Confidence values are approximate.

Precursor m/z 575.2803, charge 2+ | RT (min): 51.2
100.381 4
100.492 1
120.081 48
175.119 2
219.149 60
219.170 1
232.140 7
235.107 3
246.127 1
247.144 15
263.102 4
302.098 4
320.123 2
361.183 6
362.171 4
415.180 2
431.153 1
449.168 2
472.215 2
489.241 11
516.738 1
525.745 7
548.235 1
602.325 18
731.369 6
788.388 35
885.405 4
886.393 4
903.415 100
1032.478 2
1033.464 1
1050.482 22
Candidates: {"VFDGELQEGR": 0.99}
Chemical formula: C49H76N14O18
Monoisotopic mass: 1148.5462 Da
Backbone bonds with an ion: 9 of 9
Precursor neutral mass: 1148.546 Da
Residues whose order the peaks leave open: none
Explained peaks:
| m/z | ion |
|---|---|
| 120.081 | imm F |
| 175.119 | y1+ |
| 219.149 | a2+ |
| 232.140 | y2+ |
| 235.107 | internal-FD-CO |
| 247.144 | b2+ |
| 263.102 | internal-FD |
| 302.098 | internal-DGE |
| 320.123 | internal-FDG |
| 361.183 | y3+ |
| 362.171 | b3+ |
| 415.180 | internal-DGEL |
| 449.168 | internal-FDGE |
| 472.215 | y4-NH3+ |
| 489.241 | y4+ |
| 516.738 | y9-H2O++ |
| 525.745 | y9++ |
| 548.235 | b5+ |
| 602.325 | y5+ |
| 731.369 | y6+ |
| 788.388 | y7+ |
| 885.405 | y8-H2O+ |
| 886.393 | y8-NH3+ |
| 903.415 | y8+ |
| 1032.478 | y9-H2O+ |
| 1033.464 | y9-NH3+ |
| 1050.482 | y9+ |

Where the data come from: Conditions of this sample: material: tempeh; extract: SDS lysate, S-Trap tryptic peptides. The protease used was trypsin. Which instrument and fragmentation? Orbitrap Exploris 480 and HCD.